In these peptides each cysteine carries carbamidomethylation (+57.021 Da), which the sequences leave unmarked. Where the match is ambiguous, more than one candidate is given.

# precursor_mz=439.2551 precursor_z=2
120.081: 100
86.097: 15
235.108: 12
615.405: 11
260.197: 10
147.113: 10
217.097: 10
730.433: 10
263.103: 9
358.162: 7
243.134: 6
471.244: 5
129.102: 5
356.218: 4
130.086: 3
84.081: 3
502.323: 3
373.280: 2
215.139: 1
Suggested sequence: FDIELIK, probability 65%; or FDLEILK, probability 35%
The I/L forms fit the peaks equally well.
Neutral mass: 876.496 Da
Fragment matches, assuming the first:
147.113 y1
260.197 y2
373.280 y3
502.323 y4
615.405 y5
730.433 y6
263.103 b2
129.102 y1-H2O
130.086 y1-NH3
235.108 a2
215.139 int(IE-CO)
243.134 int(IE)
356.218 int(IEL)
358.162 int(DIE)
471.244 int(DIEL)
84.081 K-NH3 immonium
86.097 L/I immonium
120.081 F immonium

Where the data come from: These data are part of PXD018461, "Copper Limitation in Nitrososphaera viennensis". The sample is from Nitrososphaera viennensis EN76. Experimental condition: strain: EN76; material: cells; treatment: copper limitation (TETA chelator); time: 13 days; extract: TRIzol protein extract. Peptides were produced with trypsin as the protease. Spectra from Q Exactive Plus. Fragment m/z values are singly charged equivalents where a charge could be assigned, and as recorded otherwise.